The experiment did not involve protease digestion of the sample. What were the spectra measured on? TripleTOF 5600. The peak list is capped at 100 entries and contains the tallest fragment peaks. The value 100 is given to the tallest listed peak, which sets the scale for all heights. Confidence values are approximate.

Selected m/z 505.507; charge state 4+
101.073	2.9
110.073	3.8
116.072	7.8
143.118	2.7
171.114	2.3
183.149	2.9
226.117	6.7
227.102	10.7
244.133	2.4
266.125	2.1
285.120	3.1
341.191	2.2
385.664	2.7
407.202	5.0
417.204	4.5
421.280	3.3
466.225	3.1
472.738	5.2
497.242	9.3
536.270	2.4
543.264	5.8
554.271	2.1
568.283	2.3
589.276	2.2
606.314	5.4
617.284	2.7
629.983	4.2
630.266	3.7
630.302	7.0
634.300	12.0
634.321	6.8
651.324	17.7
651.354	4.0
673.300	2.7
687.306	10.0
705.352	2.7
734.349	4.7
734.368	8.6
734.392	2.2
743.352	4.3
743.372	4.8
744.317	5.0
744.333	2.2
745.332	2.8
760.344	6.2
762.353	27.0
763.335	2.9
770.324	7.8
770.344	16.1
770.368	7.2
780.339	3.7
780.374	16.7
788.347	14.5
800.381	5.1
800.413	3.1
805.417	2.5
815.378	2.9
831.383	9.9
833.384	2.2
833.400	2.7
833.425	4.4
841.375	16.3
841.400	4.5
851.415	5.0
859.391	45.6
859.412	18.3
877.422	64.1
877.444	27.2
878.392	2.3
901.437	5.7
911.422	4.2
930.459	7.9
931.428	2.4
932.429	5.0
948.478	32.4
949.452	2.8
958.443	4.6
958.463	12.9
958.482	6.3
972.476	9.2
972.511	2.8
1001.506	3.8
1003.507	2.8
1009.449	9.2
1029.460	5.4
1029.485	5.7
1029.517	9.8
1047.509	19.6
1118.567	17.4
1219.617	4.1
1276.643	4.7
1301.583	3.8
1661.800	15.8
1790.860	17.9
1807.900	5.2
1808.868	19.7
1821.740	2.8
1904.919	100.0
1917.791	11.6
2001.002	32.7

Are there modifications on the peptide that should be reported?
Negative.

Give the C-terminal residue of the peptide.
Proline (P).

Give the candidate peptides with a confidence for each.
LPSRDSSGTAVAPENRHQP
Assignment confidence: 0.99

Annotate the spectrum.
y1 116.072; y2 244.133; y5 651.324; y6 780.374; y7 877.422; y8 948.478; y9 1047.509; y10 1118.567; y11 1219.617; y11+++ 407.202; y12 1276.643; y17 1808.868; b7 743.372; b8 800.381; b9 901.437; b10 972.476; b11++ 536.270; y2-H2O 226.117; y2-NH3 227.102; y5-NH3 634.300; y6-H2O 762.353; y6-NH3 763.335; y7-H2O 859.412; y8-H2O 930.459; y8-NH3 931.428; y8-NH3++ 466.225; y9-H2O 1029.517; y12-NH3++ 630.302; y17-H2O 1790.860; a2 183.149; int. PSR 341.191; int. PENR 497.242; Q immonium 101.073; H immonium 110.073

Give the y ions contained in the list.
y1, y2, y5, y6, y7, y8, y9, y10, y11, y12 and y17.